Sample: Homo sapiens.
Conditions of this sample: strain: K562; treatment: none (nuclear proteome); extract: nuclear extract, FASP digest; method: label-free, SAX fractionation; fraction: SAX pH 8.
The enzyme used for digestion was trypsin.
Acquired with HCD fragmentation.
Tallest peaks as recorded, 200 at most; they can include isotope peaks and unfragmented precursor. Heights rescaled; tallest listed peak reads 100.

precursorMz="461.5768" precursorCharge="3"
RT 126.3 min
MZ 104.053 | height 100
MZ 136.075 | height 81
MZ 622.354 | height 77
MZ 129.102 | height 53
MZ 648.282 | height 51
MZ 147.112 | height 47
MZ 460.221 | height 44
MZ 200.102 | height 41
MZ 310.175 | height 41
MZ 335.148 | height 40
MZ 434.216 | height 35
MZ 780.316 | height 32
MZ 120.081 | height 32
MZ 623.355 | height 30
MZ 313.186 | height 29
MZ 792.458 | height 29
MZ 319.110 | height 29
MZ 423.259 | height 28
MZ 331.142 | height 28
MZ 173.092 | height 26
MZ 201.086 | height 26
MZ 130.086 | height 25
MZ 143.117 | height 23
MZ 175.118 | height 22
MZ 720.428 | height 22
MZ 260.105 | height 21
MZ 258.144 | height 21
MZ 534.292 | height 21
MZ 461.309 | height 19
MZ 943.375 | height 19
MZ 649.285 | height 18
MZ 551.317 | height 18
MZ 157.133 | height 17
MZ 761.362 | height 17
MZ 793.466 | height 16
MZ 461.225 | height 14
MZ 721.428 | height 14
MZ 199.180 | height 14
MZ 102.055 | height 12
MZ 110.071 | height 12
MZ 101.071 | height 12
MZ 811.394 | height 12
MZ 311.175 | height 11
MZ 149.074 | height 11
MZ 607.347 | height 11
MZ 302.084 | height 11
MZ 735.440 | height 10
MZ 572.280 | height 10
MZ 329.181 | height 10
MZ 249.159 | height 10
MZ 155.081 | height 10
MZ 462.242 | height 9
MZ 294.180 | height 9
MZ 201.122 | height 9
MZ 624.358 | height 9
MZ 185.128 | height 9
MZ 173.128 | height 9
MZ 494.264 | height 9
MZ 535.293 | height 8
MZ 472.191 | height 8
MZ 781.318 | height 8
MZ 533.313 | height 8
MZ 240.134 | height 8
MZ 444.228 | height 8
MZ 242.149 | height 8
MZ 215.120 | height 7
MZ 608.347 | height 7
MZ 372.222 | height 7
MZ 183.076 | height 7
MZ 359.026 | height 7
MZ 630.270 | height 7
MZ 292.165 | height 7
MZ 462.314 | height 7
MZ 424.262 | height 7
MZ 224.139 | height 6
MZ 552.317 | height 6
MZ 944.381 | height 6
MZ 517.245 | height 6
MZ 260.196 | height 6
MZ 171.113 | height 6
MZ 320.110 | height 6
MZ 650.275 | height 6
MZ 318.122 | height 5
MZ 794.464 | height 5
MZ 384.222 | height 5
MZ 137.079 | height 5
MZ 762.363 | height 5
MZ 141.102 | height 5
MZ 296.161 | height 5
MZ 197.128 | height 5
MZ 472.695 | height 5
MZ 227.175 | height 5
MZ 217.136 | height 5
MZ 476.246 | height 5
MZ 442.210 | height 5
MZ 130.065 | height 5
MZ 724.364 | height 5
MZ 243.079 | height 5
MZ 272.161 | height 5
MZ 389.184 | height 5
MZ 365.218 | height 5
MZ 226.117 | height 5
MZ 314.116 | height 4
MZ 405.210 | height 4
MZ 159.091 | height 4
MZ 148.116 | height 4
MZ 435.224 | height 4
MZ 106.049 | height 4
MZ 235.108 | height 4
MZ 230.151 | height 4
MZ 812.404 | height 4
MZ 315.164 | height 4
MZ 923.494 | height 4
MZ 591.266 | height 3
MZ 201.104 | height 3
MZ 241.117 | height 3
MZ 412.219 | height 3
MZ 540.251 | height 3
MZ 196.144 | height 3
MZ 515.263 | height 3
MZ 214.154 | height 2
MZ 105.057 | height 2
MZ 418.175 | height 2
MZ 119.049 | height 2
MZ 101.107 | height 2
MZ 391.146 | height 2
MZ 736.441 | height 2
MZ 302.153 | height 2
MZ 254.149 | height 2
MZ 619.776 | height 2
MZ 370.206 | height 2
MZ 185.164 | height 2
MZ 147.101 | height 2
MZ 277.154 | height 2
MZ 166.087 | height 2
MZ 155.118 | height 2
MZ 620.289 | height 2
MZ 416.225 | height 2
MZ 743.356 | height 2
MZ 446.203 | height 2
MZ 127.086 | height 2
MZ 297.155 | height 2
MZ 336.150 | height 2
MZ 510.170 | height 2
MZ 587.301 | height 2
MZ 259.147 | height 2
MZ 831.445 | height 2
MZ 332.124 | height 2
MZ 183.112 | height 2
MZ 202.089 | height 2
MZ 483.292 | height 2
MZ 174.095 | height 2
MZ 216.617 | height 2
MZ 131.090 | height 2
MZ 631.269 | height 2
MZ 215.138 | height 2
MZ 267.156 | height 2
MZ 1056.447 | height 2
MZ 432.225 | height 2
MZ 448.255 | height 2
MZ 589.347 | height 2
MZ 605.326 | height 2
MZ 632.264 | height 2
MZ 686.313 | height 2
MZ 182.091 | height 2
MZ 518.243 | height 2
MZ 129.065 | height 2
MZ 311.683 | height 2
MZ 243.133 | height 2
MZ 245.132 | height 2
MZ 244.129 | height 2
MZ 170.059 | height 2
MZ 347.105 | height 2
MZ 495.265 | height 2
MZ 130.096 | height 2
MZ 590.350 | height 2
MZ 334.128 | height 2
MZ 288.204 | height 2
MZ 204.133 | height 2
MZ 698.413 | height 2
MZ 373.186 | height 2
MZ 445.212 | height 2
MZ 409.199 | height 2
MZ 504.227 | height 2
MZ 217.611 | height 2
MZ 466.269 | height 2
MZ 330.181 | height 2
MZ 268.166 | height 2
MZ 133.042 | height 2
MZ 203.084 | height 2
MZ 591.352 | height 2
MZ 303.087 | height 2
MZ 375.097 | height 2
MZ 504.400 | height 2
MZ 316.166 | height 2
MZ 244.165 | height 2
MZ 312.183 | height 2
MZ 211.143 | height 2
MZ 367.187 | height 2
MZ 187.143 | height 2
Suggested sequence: KEAMMGLAQIYK
Certainty: 50%
Alternatives: KEAMMGLAQLYK (50%)
Mass alone cannot separate the I and L versions.
Observed mass: 1381.709 Da
Fragment annotation, taking the likeliest candidate:
ion	m/z
imm. M	104.053
imm. Y	136.075
y5	622.354
y1-18	129.102
b6	648.282
y1	147.112
int. AQ	200.102
y2	310.175
y5 iso1	623.355
int. LAQ	313.186
y7	792.458
y3	423.259
int. EA-28	173.092
int. EA	201.086
y1-17	130.086
int. GL-28	143.117
b2	258.144
y4-17	534.292
b6 iso1	649.285
y4	551.317
int. LA-28	157.133
b7	761.362
y7 iso1	793.466
imm. E	102.055
imm. Q	101.071
y6	735.440
b3	329.181
int. IY-28	249.159
y5 iso2	624.358
int. LA	185.128
y4-17 iso1	535.293
b2-18	240.134
int. QI	242.149
int. EA-18	183.076
b6-18	630.270
y2-18	292.165
y3 iso1	424.262
y4 iso1	552.317
int. GL	171.113
int. MMG	320.110
y7 iso2	794.464
imm. Y iso1	137.079
b7 iso1	762.363
int. AQIY	476.246
b4-18	442.210
int. EAM-18	314.116
int. QIY	405.210
y1 iso1	148.116
a2	230.151
y8	923.494
b5	591.266
int. AQ iso1	201.104
b2-17	241.117
int. QI-28	214.154
imm. M iso1	105.057
a1	101.107
int. AMMG	391.146
y6 iso1	736.441
int. MGL	302.153
int. GLAQ	370.206
int. IY	277.154
a6	620.289
b7-18	743.356
b2 iso1	259.147
int. EAM	332.124
int. EA iso1	202.089
int. EA-28 iso1	174.095
y1-17 iso1	131.090
b6-18 iso1	631.269
y5-17	605.326
y5^2	311.683
int. MGLA	373.186
int. AM	203.084